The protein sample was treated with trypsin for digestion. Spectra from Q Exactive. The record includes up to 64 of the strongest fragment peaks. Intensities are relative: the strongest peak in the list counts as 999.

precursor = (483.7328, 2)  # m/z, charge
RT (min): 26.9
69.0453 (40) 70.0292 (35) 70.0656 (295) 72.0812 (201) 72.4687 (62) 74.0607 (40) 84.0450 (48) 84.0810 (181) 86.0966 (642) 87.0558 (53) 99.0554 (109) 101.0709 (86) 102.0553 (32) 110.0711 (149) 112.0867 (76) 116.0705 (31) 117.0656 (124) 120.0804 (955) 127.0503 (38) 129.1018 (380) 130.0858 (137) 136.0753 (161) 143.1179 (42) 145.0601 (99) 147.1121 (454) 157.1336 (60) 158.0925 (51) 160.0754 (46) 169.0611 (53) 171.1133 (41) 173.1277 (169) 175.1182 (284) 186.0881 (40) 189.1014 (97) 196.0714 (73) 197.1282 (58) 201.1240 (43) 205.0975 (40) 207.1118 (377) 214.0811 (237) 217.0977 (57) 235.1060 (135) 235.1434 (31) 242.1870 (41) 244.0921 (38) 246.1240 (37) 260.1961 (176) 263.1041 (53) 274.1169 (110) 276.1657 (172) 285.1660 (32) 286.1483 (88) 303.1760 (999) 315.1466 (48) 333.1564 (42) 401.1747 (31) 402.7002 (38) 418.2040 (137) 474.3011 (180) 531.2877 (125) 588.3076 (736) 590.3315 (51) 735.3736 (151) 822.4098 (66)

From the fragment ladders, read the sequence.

In neutral form, the 2+ precursor at m/z 483.7328 has a mass of 965.451 Da.

y ions in order from the C-terminus, measured from water plus a proton (19.018):
y1 175.1182: +156.1004 = R
y2 303.1760: +128.0578 = Q
y3 418.2040: +115.0280 = D
y4 531.2877: +113.0837 = L/I
y5 588.3076: +57.0199 = G
y6 735.3736: +147.0660 = F
y7 822.4098: +87.0362 = S
Going from the last y ion to the whole peptide (MH+): 144.05 = a mass that would fit G + S

Together the steps give [144.05 Da]SFGLDQR, with each open stretch written as its mass. Any L could be I.

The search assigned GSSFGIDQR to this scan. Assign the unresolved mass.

144.05: GS, 144.053 by calculation
Whole peptide: calculated 965.457 Da, measured 965.451.

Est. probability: 0.99
Peaks accounted for: 175.1182 = y1 | 303.1760 = y2 | 418.2040 = y3 | 531.2877 = y4 | 588.3076 = y5 | 735.3736 = y6 | 822.4098 = y7 | 145.0601 = b2 | 158.0925 = y1-17 | 285.1660 = y2-18 | 286.1483 = y2-17 | 401.1747 = y3-17 | 402.7002 = y7-18^2+ | 127.0503 = b2-18 | 214.0811 = b3-18 | 117.0656 = a2 | 143.1179 = int. GI-28 | 171.1133 = int. GI | 205.0975 = int. FG | 207.1118 = int. SF-28 | 217.0977 = int. SF-18 | 235.1060 = int. SF | 244.0921 = int. DQ | 84.0450 = imm Q-17 | 86.0966 = imm L/I | 101.0709 = imm Q | 112.0867 = imm R-17 | 120.0804 = imm F